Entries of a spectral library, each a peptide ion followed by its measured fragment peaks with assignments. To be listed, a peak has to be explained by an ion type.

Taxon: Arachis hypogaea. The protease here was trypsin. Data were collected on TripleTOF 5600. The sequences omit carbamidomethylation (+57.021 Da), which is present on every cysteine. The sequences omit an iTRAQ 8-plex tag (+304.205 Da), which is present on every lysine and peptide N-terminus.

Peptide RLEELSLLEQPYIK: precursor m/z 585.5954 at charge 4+
101.071 12 Q immonium
136.078 24 Y immonium
416.739 25 b4^2
451.315 100 y1
461.314 15 b1
564.396 82 y2
694.419 16 b9^2
758.437 12 b10^2
804.492 16 a4
824.530 11 y4
832.484 22 b4
945.560 29 b5
1004.604 12 a6
1014.584 79 b6-18
1032.608 26 b6
1127.686 32 b7-18
1145.681 85 b7
1258.756 30 b8
1387.823 12 b9
Posterior probability: 99%

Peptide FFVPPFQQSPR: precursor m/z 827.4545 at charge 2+
175.119 4 y1
255.146 4 y2-17
272.175 3 y2
305.214 7 whole tag
424.288 7 a1
452.278 23 b1
470.238 6 y4-17
571.347 8 a2
599.353 19 b2
670.427 5 a3
698.428 17 b3
939.468 8 y8-17
956.510 53 y8
1055.556 9 y9
1202.633 14 y10
1653.912 100 p
Posterior probability: 99%

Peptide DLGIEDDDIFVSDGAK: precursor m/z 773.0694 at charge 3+
231.062 3 DD internal
247.146 4 FV internal
260.089 2 SDG internal
305.211 6 whole tag
346.086 3 DDD internal
420.239 22 b1
451.316 25 y1
522.355 8 y2
533.325 10 b2
579.376 31 y3
590.344 17 b3
694.403 20 y4
703.428 22 b4
763.418 3 y5-18
781.435 58 y5
832.484 8 b5
880.499 12 y6
947.505 5 b6
1027.558 7 y7
1062.518 4 b7
1177.551 100 b8
1290.639 45 b9
1437.727 6 b10
Posterior probability: 99%